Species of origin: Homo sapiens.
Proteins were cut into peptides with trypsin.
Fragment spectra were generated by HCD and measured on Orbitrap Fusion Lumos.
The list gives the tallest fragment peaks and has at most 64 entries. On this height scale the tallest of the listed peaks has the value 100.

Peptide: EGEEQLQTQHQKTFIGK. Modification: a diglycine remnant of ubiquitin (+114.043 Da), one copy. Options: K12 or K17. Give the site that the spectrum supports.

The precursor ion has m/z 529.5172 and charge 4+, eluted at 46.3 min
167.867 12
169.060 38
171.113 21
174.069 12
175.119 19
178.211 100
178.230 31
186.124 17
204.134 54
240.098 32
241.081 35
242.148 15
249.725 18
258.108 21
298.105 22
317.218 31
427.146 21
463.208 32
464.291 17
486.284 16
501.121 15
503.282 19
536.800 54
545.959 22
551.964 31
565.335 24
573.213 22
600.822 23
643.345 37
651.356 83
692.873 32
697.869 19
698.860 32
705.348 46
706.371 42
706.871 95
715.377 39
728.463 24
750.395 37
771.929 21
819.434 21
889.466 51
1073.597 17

Looking at y2+ at 204.134, y3+ at 317.218 and y5+ at 565.335, the match is with K12, not with K17. The modification lies on K12, hence EGEEQLQTQHQK(gg)TFIGK.

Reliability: 99%
Assigned peaks:
  204.134 y2+ +GK
  317.218 y3+ +I
  464.291 y4+ +F
  565.335 y5+ +T
  536.800 y8++ +HQK(gg)
  600.822 y9++ +Q
  651.356 y10++ +T
  715.377 y11++ +Q
  771.929 y12++ +L
  573.213 b5+
  186.124 y2-H2O+
  706.371 y11-H2O++
  706.871 y11-NH3++
  169.060 b2-H2O+
  298.105 b3-H2O+
  427.146 b4-H2O+
  171.113 int. IG
  240.098 int. EQ-H2O
  242.148 int. QL
  258.108 int. EQ